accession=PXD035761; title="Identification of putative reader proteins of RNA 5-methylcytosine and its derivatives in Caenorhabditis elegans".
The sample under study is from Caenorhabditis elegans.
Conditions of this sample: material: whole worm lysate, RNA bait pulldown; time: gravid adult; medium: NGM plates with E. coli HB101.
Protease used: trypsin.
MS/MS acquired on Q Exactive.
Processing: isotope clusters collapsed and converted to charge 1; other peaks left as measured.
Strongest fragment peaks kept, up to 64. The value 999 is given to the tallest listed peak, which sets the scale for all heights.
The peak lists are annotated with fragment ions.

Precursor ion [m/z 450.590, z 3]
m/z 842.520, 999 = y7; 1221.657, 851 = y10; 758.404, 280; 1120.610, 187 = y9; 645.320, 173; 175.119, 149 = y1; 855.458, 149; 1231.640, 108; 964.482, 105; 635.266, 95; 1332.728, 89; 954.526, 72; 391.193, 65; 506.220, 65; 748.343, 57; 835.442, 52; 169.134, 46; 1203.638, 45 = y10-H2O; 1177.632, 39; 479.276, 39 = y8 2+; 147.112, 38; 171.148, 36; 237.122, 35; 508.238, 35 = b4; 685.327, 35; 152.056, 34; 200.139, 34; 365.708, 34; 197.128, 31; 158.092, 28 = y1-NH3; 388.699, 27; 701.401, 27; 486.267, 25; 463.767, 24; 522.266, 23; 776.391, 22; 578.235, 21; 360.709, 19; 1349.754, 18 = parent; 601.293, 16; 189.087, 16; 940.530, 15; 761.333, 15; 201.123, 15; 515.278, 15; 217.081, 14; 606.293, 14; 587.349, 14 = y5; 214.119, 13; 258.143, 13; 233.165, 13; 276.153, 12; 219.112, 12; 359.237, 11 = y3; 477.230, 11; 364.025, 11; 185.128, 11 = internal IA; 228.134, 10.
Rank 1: KTYDVREVIAR, probability 99%
Chemical formula: C59H100N18O18 | Explained intensity: 53% | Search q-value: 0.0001 | Taxon: Caenorhabditis elegans | Measured neutral mass: 1348.748 Da | Residues whose order the peaks leave open: V5-R6, E7-V8, I9-A10